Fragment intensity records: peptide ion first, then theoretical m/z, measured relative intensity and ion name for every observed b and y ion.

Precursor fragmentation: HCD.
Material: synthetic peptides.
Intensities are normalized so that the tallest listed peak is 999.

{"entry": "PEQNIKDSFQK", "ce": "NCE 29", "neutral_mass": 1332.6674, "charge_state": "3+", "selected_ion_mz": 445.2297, "peak_list": [[147.1128,785,"y(1)"],[227.1026,395,"b(2)"],[275.1714,113,"y(2)"],[355.1612,270,"b(3)"],[376.7005,132,"y(6)++"],[413.2087,182,"b(7)++"],[456.7247,142,"b(8)++"],[469.2041,592,"b(4)"],[490.2640,135,"y(8)++"],[509.2718,263,"y(4)"],[530.2589,88,"b(9)++"],[554.2933,477,"y(9)++"],[582.2882,493,"b(5)"],[618.8146,999,"y(10)++"],[624.2988,736,"y(5)"],[752.3937,250,"y(6)"],[979.5208,85,"y(8)"]]}

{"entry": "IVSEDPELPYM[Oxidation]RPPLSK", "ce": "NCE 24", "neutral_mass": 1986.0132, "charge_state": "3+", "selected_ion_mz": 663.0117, "peak_list": [[147.1128,7,"y(1)"],[213.1598,390,"b(2)"],[234.1448,13,"y(2)"],[300.1918,40,"b(3)"],[429.2344,11,"b(4)"],[444.2816,1,"y(4)"],[541.3344,14,"y(5)"],[544.2613,39,"b(5)"],[552.7972,51,"y(9)++"],[609.3392,40,"y(10)++"],[673.8605,10,"y(11)++"],[697.4355,7,"y(6)"],[722.3868,429,"y(12)++"],[770.3567,9,"b(7)"],[779.9003,121,"y(13)++"],[844.4216,64,"y(14)++"],[883.4407,3,"b(8)"],[887.9376,999,"y(15)++"],[937.4719,102,"y(16)++"],[1007.5342,2,"y(8)"],[1104.5870,73,"y(9)"],[1217.6711,6,"y(10)"],[1443.7665,2,"y(12)"]]}

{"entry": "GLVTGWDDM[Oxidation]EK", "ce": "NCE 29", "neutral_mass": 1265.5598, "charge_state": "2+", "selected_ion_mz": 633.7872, "peak_list": [[147.1128,31,"y(1)"],[171.1128,441,"b(2)"],[270.1812,265,"b(3)"],[276.1554,17,"y(2)"],[371.2289,148,"b(4)"],[420.1656,28,"y(6)++"],[423.1908,69,"y(3)"],[428.2504,19,"b(5)"],[499.2002,132,"y(8)++"],[538.2177,91,"y(4)"],[548.7344,78,"y(9)++"],[653.2447,249,"y(5)"],[839.3240,254,"y(6)"],[896.3455,740,"y(7)"],[997.3931,999,"y(8)"],[1096.4615,156,"y(9)"]]}

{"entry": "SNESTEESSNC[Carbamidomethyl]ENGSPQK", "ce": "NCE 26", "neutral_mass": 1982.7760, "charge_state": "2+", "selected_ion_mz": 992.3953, "peak_list": [[147.1128,151,"y(1)"],[202.0822,203,"b(2)"],[331.1248,439,"b(3)"],[372.2242,999,"y(3)"],[418.1569,167,"b(4)"],[459.2562,191,"y(4)"],[516.2776,300,"y(5)"],[519.2045,147,"b(5)"],[630.3206,199,"y(6)"],[648.2471,161,"b(6)"],[777.2897,230,"b(7)"],[864.3218,176,"b(8)"],[919.3938,293,"y(8)"],[951.3538,152,"b(9)"],[1120.4688,295,"y(10)"],[1207.5007,431,"y(11)"],[1336.5433,343,"y(12)"]]}

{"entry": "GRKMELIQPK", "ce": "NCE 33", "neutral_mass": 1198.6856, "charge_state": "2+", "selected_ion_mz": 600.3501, "peak_list": [[147.1128,130,"y(1)"],[214.1299,22,"b(2)"],[244.1656,999,"y(2)"],[358.1996,21,"b(6)++"],[372.2242,45,"y(3)"],[414.7416,25,"b(7)++"],[478.7709,57,"b(8)++"],[527.2973,32,"b(9)++"],[598.3923,19,"y(5)"],[602.3079,70,"b(5)"],[715.3920,124,"b(6)"],[828.4760,259,"b(7)"],[858.4753,18,"y(7)"],[956.5346,885,"b(8)"],[986.5703,19,"y(8)"]]}

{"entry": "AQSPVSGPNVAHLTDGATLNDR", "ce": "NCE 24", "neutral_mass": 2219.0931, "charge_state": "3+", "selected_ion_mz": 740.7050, "peak_list": [[175.1190,27,"y(1)"],[200.1030,453,"b(2)"],[259.1401,9,"y(4)++"],[287.1350,283,"b(3)"],[384.1878,6,"b(4)"],[404.1888,14,"y(3)"],[483.2562,19,"b(5)"],[517.2729,12,"y(4)"],[570.2882,12,"b(6)"],[606.8020,29,"y(11)++"],[618.3206,24,"y(5)"],[642.3206,20,"y(12)++"],[689.3577,14,"y(6)"],[746.3792,70,"y(7)"],[748.8762,8,"y(14)++"],[797.4026,102,"y(15)++"],[825.9133,230,"y(16)++"],[861.4061,32,"y(8)"],[869.4294,390,"y(17)++"],[918.9636,87,"y(18)++"],[962.4537,65,"y(9)"],[967.4899,999,"y(19)++"],[1011.0060,938,"y(20)++"],[1075.5378,25,"y(10)"],[1212.5967,26,"y(11)"],[1283.6339,20,"y(12)"]]}

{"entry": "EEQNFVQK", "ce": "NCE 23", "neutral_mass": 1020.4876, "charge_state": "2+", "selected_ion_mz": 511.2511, "peak_list": [[147.1128,999,"y(1)"],[259.0925,275,"b(2)"],[275.1714,885,"y(2)"],[374.2398,806,"y(3)"],[382.2085,593,"y(6)++"],[387.1510,48,"b(3)"],[446.7298,66,"y(7)++"],[501.1940,30,"b(4)"],[521.3082,759,"y(4)"],[635.3511,941,"y(5)"],[648.2624,61,"b(5)"],[763.4097,685,"y(6)"],[875.3893,49,"b(7)"],[892.4523,40,"y(7)"]]}

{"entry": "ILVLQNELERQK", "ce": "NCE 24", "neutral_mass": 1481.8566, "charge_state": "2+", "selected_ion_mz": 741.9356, "peak_list": [[147.1128,126,"y(1)"],[227.1754,488,"b(2)"],[326.2438,517,"b(3)"],[579.3173,538,"y(9)++"],[628.8515,999,"y(10)++"],[685.3936,134,"y(11)++"],[916.4847,529,"y(7)"],[1044.5432,482,"y(8)"],[1157.6273,424,"y(9)"]]}

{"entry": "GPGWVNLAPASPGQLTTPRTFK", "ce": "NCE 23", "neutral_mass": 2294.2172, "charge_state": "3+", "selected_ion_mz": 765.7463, "peak_list": [[147.1128,30,"y(1)"],[155.0815,30,"b(2)"],[212.1030,34,"b(3)"],[375.2189,12,"y(6)++"],[398.1823,248,"b(4)"],[425.7427,40,"y(7)++"],[482.2847,24,"y(8)++"],[497.2507,261,"b(5)"],[546.3140,17,"y(9)++"],[611.2936,39,"b(6)"],[623.3511,270,"y(11)++"],[648.3828,81,"y(5)"],[666.8671,83,"y(12)++"],[702.3857,16,"y(13)++"],[724.3777,116,"b(7)"],[749.4304,71,"y(6)"],[750.9121,999,"y(14)++"],[786.4307,776,"y(15)++"],[795.4148,220,"b(8)"],[842.9727,209,"y(16)++"],[850.4781,177,"y(7)"],[899.9941,682,"y(17)++"],[949.5283,609,"y(18)++"],[963.5622,92,"y(8)"],[1050.5367,112,"b(11)"],[1071.0787,90,"y(20)++"],[1148.6422,23,"y(10)"],[1245.6949,59,"y(11)"],[1332.6696,34,"b(14)"],[1500.8169,42,"y(14)"]]}

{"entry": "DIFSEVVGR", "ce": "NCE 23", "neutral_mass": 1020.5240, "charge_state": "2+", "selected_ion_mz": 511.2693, "peak_list": [[175.1190,9,"y(1)"],[229.1183,432,"b(2)"],[232.1404,97,"y(2)"],[280.1635,2,"y(5)++"],[323.6796,3,"y(6)++"],[331.2088,100,"y(3)"],[376.1867,127,"b(3)"],[397.2138,389,"y(7)++"],[430.2773,153,"y(4)"],[453.7558,9,"y(8)++"],[463.2187,53,"b(4)"],[559.3198,186,"y(5)"],[592.2613,21,"b(5)"],[646.3519,539,"y(6)"],[691.3297,37,"b(6)"],[790.3981,16,"b(7)"],[793.4203,999,"y(7)"],[847.4196,3,"b(8)"]]}

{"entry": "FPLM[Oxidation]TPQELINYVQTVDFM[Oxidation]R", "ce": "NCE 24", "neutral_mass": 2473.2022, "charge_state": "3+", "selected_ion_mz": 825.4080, "peak_list": [[322.1544,124,"y(2)"],[456.7158,197,"y(7)++"],[506.2500,131,"y(8)++"],[584.2497,584,"y(4)"],[683.3181,389,"y(5)"],[784.3658,542,"y(6)"],[831.4069,210,"b(7)"],[912.4244,999,"y(7)"],[960.4495,419,"b(8)"],[1011.4928,532,"y(8)"],[1073.5336,661,"b(9)"],[1186.6177,306,"b(10)"],[1288.5990,386,"y(10)"],[1300.6606,423,"b(11)"],[1463.7239,213,"b(12)"],[1562.7924,134,"b(13)"]]}

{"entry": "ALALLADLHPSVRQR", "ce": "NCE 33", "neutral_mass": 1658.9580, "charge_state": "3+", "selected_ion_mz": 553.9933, "peak_list": [[175.1190,48,"y(1)"],[185.1284,510,"b(2)"],[256.1656,398,"b(3)"],[303.1775,14,"y(2)"],[369.2496,109,"b(4)"],[371.7196,74,"y(6)++"],[440.2490,103,"y(7)++"],[459.2786,5,"y(3)"],[482.3337,14,"b(5)"],[496.7910,513,"y(8)++"],[554.3045,278,"y(9)++"],[589.8231,806,"y(10)++"],[645.3791,8,"y(5)"],[646.3651,983,"y(11)++"],[668.3978,5,"b(7)"],[702.9072,500,"y(12)++"],[738.4257,999,"y(13)++"],[742.4318,134,"y(6)"],[743.4304,45,"b(14)++"],[794.9677,23,"y(14)++"],[879.4908,15,"y(7)"]]}